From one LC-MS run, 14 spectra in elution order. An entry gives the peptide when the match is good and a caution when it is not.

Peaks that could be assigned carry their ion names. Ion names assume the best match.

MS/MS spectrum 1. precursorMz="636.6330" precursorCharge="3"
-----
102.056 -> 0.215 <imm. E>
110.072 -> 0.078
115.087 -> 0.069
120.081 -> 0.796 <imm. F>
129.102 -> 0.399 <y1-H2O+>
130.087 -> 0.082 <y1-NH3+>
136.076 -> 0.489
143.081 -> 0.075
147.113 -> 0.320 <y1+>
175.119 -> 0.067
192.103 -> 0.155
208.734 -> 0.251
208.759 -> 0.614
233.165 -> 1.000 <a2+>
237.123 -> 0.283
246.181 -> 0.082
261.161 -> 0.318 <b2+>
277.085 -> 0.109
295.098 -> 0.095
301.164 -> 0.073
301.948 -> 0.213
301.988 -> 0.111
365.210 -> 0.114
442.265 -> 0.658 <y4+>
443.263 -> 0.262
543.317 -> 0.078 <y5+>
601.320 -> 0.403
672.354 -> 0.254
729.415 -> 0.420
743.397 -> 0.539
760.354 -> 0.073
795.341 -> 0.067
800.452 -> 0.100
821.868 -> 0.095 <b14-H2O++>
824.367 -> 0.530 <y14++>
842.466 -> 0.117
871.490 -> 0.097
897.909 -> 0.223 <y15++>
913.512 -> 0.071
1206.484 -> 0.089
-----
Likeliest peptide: LFEETRDEEESTPPTK - 90%
Modified residues: none
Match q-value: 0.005
Stretches of unproven order: E3-S11, P13-T15

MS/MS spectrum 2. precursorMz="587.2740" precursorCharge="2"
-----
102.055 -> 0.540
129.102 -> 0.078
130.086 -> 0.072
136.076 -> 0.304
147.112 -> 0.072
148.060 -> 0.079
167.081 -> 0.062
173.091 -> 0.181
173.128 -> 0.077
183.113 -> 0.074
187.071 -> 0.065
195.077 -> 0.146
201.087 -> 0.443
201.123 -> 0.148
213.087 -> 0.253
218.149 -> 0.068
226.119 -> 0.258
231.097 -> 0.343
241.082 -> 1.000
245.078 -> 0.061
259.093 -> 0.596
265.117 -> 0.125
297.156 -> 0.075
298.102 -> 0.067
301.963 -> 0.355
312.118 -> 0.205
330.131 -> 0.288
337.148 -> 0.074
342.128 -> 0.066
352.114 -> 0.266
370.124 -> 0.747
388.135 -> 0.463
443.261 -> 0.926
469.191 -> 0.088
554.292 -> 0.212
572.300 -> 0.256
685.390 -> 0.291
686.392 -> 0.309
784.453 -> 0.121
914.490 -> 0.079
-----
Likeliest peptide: unassigned

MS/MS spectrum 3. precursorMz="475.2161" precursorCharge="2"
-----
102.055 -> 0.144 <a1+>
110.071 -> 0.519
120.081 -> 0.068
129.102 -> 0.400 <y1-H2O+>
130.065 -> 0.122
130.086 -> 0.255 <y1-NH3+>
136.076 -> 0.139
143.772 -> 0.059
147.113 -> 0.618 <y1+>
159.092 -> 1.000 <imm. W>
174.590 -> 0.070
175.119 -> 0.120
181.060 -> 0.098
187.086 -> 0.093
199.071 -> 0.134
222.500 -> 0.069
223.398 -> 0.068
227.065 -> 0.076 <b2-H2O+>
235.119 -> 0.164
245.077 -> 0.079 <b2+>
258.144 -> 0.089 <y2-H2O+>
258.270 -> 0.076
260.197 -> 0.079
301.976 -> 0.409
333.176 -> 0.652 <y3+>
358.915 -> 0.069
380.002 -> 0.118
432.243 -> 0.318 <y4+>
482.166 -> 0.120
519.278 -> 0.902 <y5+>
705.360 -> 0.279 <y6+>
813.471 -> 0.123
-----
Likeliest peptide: EDWSVGEK - 95%
Modified residues: none
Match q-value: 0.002
Stretches of unproven order: E1-D2, G6-E7

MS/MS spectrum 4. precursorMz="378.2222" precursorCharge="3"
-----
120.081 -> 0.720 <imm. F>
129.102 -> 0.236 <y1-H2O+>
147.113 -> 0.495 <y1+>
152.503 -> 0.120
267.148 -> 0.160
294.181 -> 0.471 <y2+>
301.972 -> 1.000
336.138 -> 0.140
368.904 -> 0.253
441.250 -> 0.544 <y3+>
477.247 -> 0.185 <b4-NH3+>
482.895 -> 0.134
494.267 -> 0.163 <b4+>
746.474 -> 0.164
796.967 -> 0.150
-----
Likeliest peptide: KHLDVVFFK - 90%
Modified residues: none
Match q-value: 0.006
Protein's organism: Arabidopsis thaliana
Stretches of unproven order: K1-D4

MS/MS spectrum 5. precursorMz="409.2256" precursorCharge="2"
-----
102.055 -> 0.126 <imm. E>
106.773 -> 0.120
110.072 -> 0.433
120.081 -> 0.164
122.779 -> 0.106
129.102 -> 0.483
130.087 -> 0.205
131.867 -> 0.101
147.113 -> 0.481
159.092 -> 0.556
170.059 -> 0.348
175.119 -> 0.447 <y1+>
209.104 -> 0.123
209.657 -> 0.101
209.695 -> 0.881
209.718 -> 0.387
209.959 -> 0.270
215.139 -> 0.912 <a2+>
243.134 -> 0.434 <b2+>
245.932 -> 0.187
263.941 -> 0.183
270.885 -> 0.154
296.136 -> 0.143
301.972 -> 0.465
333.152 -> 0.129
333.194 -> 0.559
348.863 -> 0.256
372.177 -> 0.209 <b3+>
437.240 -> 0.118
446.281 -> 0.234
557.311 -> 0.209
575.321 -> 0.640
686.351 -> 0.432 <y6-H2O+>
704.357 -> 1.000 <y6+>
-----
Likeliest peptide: LEELASR - 90%
Modified residues: none
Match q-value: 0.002
Stretches of unproven order: L4-S6

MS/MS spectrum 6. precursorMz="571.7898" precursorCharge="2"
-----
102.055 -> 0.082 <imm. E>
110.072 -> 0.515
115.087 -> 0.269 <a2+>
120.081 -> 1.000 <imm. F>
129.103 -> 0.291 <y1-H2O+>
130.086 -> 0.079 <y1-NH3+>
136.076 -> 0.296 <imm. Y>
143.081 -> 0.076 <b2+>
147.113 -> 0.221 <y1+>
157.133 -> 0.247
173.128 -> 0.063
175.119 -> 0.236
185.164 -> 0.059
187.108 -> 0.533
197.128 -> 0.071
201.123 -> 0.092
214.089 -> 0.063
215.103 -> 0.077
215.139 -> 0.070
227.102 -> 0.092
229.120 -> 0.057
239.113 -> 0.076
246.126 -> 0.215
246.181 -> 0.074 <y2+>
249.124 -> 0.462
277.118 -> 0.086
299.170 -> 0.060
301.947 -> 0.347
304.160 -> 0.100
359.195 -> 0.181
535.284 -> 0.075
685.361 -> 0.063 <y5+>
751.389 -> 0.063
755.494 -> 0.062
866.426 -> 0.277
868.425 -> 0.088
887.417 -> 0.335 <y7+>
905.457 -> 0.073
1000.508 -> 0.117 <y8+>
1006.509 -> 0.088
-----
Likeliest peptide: AALSDEYFVK - 85%
Modified residues: none
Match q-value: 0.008
Stretches of unproven order: S4-D5, E6-F8

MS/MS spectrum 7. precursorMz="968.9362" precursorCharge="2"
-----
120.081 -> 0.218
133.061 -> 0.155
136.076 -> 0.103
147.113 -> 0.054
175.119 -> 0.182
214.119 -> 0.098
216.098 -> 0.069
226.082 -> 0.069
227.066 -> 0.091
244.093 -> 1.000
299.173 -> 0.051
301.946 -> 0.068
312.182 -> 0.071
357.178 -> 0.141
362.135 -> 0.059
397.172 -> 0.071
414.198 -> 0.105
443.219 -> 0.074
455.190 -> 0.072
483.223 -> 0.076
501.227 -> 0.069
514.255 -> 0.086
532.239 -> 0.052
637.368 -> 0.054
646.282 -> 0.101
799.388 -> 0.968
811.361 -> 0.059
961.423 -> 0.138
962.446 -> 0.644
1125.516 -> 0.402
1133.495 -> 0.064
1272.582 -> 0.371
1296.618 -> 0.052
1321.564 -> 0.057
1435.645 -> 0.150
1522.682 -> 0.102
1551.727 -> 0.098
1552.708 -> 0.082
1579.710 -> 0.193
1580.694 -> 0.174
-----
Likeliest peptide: none found
Some peaks fit a peptide that may have been co-isolated: DQIGSYFYYPSTAMHR [z=2] - y1+ 175.119, b2+ 244.093, b3+ 357.178, b4+ 414.198, y3+ 443.219, b5+ 501.227, y4+ 514.255, y7+ 799.388, b7+ 811.361, y8+ 962.446, y9+ 1125.516, y10+ 1272.582, y11+ 1435.645, y12+ 1522.682

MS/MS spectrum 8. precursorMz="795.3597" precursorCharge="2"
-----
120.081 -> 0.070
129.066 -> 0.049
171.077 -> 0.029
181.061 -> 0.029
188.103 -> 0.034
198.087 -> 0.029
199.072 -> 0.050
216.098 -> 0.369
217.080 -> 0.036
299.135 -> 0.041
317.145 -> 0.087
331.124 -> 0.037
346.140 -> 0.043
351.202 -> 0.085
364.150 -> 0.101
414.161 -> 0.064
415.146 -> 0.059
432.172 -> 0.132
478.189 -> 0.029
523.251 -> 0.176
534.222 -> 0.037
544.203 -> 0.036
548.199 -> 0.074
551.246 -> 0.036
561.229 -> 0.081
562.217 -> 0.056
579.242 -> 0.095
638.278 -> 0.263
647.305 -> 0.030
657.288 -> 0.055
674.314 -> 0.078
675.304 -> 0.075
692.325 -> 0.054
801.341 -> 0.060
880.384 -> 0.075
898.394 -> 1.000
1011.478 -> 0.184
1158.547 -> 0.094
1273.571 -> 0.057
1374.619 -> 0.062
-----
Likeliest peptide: no peptide assigned

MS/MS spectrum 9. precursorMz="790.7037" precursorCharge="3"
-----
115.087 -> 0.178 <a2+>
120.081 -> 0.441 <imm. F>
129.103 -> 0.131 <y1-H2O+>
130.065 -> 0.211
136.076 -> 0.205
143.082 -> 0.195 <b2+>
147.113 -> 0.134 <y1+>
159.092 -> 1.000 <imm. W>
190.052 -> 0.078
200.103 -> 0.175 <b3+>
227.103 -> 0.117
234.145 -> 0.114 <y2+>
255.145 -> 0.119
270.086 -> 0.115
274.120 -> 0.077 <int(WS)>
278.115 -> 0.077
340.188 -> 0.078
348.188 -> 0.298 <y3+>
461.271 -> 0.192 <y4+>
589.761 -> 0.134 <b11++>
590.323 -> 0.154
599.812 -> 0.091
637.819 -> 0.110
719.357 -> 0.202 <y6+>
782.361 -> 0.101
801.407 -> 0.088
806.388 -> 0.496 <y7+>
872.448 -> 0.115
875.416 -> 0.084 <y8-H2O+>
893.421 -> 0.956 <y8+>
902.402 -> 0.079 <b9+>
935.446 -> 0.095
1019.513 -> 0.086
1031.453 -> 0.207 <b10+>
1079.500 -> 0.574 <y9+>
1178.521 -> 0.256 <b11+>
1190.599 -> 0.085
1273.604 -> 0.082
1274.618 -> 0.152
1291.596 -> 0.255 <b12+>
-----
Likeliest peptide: AAGMDNDKVEFLWSSEEINSK - 99%
Modified residues: none
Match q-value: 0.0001
Protein's organism: Arabidopsis thaliana
Stretches of unproven order: M4-V9

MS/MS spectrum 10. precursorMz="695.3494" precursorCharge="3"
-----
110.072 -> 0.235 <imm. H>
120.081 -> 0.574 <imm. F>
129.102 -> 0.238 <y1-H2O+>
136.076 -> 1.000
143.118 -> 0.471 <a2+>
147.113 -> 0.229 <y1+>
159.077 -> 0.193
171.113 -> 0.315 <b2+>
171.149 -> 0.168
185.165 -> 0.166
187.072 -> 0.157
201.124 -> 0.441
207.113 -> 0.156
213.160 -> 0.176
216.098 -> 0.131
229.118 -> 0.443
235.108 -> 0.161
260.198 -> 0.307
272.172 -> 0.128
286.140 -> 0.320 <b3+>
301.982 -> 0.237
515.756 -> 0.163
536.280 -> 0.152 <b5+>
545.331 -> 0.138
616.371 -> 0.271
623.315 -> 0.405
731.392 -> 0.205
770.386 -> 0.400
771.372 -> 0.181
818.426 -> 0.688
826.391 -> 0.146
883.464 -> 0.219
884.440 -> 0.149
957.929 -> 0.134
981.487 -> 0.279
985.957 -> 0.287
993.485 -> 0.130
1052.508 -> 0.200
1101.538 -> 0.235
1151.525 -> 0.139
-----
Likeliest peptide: GLDLHIAEIEELC[Carbamidomethyl]AEFPK - 45%; or DLLEGMVITVEPGC[Carbamidomethyl]YFIK - 5%
More than one sequence is compatible with the scan.

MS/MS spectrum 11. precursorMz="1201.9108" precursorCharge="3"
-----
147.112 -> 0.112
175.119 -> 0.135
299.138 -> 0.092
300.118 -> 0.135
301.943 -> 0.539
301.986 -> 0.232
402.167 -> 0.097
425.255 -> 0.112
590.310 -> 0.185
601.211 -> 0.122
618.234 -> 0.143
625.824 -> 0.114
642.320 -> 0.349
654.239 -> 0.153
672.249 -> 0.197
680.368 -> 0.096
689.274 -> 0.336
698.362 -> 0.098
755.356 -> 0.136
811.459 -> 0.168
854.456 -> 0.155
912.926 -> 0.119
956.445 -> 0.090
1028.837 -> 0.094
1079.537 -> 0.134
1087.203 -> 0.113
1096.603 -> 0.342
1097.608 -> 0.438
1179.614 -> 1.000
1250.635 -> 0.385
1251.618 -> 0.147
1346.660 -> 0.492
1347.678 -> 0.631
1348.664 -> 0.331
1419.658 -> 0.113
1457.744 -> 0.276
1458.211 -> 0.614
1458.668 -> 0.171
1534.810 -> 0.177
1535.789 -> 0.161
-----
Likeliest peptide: not identified

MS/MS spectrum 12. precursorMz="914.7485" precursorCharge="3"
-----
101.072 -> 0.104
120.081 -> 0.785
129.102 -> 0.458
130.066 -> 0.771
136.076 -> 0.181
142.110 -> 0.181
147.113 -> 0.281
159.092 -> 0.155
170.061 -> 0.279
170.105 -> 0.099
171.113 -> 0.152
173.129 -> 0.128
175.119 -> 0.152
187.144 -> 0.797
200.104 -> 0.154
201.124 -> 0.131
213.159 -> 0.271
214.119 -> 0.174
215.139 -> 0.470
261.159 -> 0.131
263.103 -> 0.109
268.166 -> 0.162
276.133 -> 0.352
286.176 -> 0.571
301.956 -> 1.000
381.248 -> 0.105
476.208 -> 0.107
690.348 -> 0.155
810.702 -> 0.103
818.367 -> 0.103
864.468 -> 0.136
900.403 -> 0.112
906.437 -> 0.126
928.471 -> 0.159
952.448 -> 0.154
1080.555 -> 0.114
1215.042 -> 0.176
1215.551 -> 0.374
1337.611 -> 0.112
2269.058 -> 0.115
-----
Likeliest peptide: no confident match

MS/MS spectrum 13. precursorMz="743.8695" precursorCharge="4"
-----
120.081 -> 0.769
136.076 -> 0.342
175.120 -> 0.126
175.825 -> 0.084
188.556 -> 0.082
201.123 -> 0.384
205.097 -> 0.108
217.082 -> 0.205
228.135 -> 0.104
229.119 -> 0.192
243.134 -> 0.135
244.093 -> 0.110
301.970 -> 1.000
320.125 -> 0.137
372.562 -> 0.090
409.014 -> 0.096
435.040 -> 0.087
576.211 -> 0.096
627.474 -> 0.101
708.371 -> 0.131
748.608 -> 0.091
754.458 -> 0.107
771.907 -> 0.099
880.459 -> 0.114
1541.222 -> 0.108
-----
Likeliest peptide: no confident match

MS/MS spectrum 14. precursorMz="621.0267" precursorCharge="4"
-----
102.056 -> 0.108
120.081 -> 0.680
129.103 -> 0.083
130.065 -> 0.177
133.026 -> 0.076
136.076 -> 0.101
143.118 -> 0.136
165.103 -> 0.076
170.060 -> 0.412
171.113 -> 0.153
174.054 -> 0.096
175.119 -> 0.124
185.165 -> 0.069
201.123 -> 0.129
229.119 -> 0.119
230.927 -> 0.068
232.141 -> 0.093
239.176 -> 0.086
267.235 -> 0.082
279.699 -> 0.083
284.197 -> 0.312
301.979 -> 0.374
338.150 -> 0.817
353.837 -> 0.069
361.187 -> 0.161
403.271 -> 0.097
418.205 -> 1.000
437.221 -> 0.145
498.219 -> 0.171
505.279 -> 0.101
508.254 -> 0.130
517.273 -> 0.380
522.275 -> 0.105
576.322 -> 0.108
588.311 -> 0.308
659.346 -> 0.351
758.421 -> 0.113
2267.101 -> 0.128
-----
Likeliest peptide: not identified

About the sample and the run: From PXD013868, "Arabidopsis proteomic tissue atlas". The sample material stems from Arabidopsis thaliana. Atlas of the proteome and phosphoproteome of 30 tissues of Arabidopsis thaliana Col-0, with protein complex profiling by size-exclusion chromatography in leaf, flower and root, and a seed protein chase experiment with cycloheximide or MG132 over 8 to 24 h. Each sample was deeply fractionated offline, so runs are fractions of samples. Recorded for this sample: strain: Columbia-0; genotype: wild type. Digestion: trypsin. For these measurements the instrument was Q Exactive HF and fragmentation was done by HCD.